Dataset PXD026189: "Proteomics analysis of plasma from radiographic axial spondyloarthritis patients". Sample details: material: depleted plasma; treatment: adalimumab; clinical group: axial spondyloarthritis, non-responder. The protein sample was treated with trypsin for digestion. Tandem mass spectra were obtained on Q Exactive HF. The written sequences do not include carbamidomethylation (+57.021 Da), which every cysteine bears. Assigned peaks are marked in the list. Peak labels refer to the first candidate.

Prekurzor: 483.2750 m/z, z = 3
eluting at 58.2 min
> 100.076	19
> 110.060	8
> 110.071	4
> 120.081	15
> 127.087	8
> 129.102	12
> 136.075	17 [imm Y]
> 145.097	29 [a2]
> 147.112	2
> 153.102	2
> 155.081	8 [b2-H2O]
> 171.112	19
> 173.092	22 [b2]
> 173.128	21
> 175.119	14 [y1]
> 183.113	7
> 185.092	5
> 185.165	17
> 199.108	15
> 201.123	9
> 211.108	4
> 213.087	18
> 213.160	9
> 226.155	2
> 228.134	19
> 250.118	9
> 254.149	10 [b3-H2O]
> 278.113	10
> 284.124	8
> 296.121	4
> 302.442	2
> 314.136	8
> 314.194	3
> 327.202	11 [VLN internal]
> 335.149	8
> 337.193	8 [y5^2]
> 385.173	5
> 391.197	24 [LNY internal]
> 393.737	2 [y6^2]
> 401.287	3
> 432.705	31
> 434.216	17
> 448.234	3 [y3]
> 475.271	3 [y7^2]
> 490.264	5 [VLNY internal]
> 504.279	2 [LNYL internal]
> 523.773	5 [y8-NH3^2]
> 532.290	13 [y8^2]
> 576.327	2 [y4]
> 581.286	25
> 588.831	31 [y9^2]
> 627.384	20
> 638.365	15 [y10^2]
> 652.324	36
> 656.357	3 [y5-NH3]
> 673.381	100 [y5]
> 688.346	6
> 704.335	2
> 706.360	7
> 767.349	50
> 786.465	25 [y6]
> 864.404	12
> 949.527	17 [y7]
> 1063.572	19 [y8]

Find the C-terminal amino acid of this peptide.
The residue is arginine (R).

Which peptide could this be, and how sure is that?
ATVLNYLPKCIR
Estimated probability: 0.99

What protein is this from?
Pregnancy zone protein (PZP, P20742), residues 818 to 829 (shared; other genes: 2).

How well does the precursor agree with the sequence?
Computed m/z 483.2745, giving +1.0 ppm error.